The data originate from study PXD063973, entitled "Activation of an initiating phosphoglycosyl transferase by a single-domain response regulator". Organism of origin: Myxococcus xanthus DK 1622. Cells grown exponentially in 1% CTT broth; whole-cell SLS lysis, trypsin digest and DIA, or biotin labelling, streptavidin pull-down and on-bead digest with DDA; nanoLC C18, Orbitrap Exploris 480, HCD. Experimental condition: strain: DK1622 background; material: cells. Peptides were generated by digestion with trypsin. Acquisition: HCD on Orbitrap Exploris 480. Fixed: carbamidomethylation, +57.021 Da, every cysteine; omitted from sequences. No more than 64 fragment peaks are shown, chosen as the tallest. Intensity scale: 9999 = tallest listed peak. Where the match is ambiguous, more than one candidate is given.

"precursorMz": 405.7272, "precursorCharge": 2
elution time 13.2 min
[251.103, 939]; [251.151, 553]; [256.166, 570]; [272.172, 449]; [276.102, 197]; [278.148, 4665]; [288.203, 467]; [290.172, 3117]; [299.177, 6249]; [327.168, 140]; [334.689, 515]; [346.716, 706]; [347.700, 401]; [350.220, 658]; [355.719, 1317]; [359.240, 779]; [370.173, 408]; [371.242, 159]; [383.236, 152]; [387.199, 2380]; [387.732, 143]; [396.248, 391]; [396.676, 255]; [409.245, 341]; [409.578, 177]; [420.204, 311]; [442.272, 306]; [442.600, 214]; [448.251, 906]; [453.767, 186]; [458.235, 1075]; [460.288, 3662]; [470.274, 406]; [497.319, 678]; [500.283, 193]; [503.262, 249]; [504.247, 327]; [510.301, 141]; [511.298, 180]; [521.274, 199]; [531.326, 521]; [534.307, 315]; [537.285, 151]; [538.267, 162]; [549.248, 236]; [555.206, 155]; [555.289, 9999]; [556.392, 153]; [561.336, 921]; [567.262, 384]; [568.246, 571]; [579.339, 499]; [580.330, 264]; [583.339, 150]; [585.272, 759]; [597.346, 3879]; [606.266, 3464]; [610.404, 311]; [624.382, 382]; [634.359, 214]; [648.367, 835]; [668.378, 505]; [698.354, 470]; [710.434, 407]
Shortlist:
1) AALPAPDR: 0.95
Modifications: none
Calculated mass: 809.4396 Da
Precursor error: +0.4 ppm
Explained intensity: 34%
Bonds covered: 4 of 7
Protein: Non-ribosomal peptide synthase MxaA (MXAN_4525, Q1D3T0)
Residues: 1019-1026
Order taken from the database: P6-R8
Peak identities: 387.199: y3, 458.235: y4, 555.289: y5, 278.148: y5++, 668.378: y6, 334.689: y6++, 256.166: b3, 370.173: y3-NH3, 537.285: y5-H2O, 538.267: y5-NH3